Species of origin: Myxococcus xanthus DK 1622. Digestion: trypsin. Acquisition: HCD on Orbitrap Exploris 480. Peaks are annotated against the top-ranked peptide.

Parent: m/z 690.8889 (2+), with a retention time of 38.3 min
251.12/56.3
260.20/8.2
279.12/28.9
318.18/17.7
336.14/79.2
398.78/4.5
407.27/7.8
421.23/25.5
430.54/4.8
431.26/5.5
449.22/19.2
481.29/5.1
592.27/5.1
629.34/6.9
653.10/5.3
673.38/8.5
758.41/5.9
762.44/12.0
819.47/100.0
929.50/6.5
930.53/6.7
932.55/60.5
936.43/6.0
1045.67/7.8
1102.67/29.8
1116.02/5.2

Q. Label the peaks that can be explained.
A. {"819.47": "y8", "336.14": "b3", "932.55": "y9", "251.12": "a2", "1102.67": "y11", "279.12": "b2", "421.23": "a4", "449.22": "b4", "318.18": "int FGL", "762.44": "y7", "260.20": "y2", "407.27": "y3"}

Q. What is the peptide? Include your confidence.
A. MFGLIGGGQLFLK
Estimated probability: 99%